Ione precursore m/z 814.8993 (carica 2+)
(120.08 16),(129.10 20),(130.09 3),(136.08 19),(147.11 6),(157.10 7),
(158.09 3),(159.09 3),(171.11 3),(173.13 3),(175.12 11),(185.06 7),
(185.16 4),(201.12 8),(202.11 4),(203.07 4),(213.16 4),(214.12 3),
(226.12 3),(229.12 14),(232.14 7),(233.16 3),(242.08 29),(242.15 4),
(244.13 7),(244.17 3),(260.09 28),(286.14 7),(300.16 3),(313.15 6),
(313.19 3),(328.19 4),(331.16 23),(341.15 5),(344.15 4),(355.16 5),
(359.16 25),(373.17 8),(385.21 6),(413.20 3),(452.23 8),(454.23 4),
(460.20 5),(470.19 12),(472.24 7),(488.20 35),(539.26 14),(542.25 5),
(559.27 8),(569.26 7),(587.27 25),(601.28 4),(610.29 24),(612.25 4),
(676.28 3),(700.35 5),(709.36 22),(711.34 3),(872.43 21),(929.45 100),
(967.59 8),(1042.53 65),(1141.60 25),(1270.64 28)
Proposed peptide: DSGVEVIGYVASGYGR
Certainty: 99%
PTMs: none; Chemical formula: C71H109N19O25; Calculated monoisotopic mass: 1627.7842 Da; Mass error: -0.1 ppm; Bond coverage: 13 of 15; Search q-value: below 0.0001; Species: Ectocarpus siliculosus
What each peak is: 129.10 internal GV-CO; 136.08 Imm-Y; 157.10 internal GV; 158.09 y(1)-NH3; 171.11 internal IG; 175.12 y(1); 185.06 b(2)-H2O; 185.16 internal VI-CO; 201.12 internal VE-CO; 203.07 b(2); 213.16 internal VI; 226.12 internal SGV-H2O; 229.12 internal VE; 232.14 y(2); 242.08 b(3)-H2O; 244.13 internal SGV; 260.09 b(3); 286.14 internal GVE; 328.19 internal VEV; 331.16 a(4); 341.15 b(4)-H2O; 359.16 b(4); 373.17 internal SGVE; 385.21 internal GVEV; 452.23 y(4); 460.20 a(5); 470.19 b(5)-H2O; 488.20 b(5); 539.26 y(5); 559.27 a(6); 569.26 b(6)-H2O; 587.27 b(6); 610.29 y(6); 700.35 b(7); 709.36 y(7); 872.43 y(8); 929.45 y(9); 1042.53 y(10); 1141.60 y(11); 1270.64 y(12)

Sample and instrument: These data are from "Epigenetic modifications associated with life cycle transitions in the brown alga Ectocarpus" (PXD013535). The sample was sourced from Ectocarpus siliculosus. Conditions of this sample: strain: Ec32; material: histones from isolated nuclei; extract: acid-extracted histones, SDS-PAGE gel band, protease digest. The sample was digested using trypsin. MS2 spectra: HCD, acquired on Q Exactive HF-X.